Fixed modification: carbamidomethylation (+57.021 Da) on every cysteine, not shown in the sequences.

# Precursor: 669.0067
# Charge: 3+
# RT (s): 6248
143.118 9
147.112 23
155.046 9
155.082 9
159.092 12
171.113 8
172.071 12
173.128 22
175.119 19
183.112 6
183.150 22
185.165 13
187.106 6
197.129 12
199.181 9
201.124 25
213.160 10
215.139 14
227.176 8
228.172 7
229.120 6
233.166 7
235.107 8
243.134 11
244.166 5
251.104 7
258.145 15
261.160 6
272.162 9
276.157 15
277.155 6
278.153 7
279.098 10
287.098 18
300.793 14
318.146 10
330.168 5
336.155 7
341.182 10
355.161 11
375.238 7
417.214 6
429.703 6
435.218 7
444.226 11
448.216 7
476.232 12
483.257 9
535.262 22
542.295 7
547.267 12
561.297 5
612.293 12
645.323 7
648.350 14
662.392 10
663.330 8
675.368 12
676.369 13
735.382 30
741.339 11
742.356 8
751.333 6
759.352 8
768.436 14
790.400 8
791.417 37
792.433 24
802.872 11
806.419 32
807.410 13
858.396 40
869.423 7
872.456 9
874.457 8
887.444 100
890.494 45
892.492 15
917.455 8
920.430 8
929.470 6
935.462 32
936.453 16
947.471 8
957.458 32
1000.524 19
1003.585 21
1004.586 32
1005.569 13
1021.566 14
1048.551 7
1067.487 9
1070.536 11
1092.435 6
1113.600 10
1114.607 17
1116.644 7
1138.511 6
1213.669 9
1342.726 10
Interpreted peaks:
| m/z | ion |
|---|---|
| 175.119 | y(1)+ +R |
| 375.238 | y(3)+ +SL |
| 535.262 | y(4)+ +C |
| 648.350 | y(5)+ +L |
| 735.382 | y(6)+ +S |
| 806.419 | y(7)+ +A |
| 935.462 | y(8)+ +E |
| 1048.551 | y(9)+ +L |
| 858.396 | b(7)+ |
| 429.703 | b(7)++ |
| 957.458 | b(8)+ +V |
| 917.455 | y(8)-H2O+ |
| 802.872 | y(14)-NH3++ |
| 929.470 | a(8)+ |
| 663.330 | precursor-NH3+++ |
| 272.162 | ASL internal |
Interpretation: VQREETDVLEASLCSLR
Reliability: 99%
Calculated mass: 2003.9946 Da; Precursor error: +1.8 ppm; Share of listed intensity explained: 21%; Bonds covered: 9 of 16
Probable co-eluting peptide: KVSFTVEVLLPDKAAEEK (3+), giving y(1)+ 147.112, b(2)+ 228.172, y(2)+ 276.157, y(4)+ 476.232, b(6)+ 662.392, y(6)+ 675.368, y(7)+ 790.400, y(8)+ 887.444, b(8)+ 890.494, b(9)+ 1003.585

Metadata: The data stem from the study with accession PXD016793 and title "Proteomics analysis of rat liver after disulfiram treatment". The sample analysed here came from Rattus norvegicus. Sample details: strain: Sprague-Dawley; material: liver; treatment: none (standard diet alone); dose: 0 mg/kg body weight; medium: standard diet; time: 12 weeks. Digestion: trypsin. Precursors were fragmented using HCD; instrument: Q Exactive.